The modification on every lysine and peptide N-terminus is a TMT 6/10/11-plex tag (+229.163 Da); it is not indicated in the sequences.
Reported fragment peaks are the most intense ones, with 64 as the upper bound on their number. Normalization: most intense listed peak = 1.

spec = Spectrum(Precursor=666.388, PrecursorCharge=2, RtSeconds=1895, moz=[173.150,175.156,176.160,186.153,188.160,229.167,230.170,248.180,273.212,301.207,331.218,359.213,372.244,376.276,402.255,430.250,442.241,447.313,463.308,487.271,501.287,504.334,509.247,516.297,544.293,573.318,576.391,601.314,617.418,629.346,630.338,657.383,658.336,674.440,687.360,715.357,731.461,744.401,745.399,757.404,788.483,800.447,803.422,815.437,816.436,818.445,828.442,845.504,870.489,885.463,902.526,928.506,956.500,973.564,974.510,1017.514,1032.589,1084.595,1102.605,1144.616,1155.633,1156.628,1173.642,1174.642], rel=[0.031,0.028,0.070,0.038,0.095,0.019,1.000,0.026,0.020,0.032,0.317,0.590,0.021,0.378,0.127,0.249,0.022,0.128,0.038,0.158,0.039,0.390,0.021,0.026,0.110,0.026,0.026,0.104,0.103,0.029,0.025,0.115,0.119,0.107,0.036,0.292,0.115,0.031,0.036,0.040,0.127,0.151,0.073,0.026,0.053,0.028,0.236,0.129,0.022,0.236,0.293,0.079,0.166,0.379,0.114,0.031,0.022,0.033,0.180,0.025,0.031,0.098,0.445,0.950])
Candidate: EAGGGGGLGAK - 99%
Elemental formula: C51[13C]8H100N14[15N]2O18 | Theoretical neutral mass: 1330.7611 Da | Explained intensity: 69% | Backbone bonds with an ion: 10 of 10 | Protein's organism: Drosophila melanogaster | Precursor neutral mass: 1330.761 Da | Stretches of unproven order: none
Ions assigned:
cleaved tag: 230.17
b1: 359.21
y3: 504.33
y10: 973.56
y1: 376.28
a1: 331.22
y9: 902.53
b7: 715.36
b2: 430.25
b8: 828.44
b9: 885.46
b10: 956.50
b3: 487.27
a8: 800.45
y8: 845.50
y2: 447.31
a2: 402.26
y7: 788.48
b6: 658.34
y6: 731.46
prec-H2O(2+): 657.38
b4: 544.29
y5: 674.44
b5: 601.31
y4: 617.42
a10: 928.51
a7: 687.36
a4: 516.30
a5: 573.32
a6: 630.34

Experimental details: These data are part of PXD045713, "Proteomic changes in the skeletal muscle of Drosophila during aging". The specimen is from Drosophila melanogaster. Digestion was done with trypsin. Which instrument and fragmentation? Orbitrap Fusion and HCD.